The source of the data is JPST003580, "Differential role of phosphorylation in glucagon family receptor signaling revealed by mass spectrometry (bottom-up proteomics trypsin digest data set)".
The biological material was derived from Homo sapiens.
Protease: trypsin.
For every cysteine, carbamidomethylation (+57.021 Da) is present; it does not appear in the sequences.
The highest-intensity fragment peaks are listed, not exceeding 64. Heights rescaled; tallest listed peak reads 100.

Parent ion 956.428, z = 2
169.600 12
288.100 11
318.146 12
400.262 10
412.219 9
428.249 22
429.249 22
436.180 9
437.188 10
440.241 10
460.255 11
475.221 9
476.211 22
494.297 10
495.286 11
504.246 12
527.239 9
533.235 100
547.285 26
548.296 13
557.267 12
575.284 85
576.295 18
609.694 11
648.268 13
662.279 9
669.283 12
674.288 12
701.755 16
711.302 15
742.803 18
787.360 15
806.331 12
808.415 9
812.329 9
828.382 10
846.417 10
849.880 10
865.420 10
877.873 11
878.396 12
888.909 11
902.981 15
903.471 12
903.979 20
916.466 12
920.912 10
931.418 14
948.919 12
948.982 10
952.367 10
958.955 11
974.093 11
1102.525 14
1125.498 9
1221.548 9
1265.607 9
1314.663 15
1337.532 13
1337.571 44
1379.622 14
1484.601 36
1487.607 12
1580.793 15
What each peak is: 436.18: y3, 533.24: y4, 648.27: y5, 1125.50: y10, 1337.57: y12, 669.28: y12 2+, 1484.60: y13, 742.80: y13 2+, 920.91: y17 2+, 428.25: b5, 575.28: b6, 787.36: b8, 931.42: b10, 1379.62: b14, 888.91: y17-CH4SO 2+, 557.27: b6-H2O
Leading candidate: ASGIVM[+15.9949]PDGSGIYDPCEK - 90%
Observed mass: 1910.841 Da | Cleavage: one end was not made by the enzyme | Order taken from the database: S2-V5, P7-D8, G9-S10, G11-Y13, C16-K18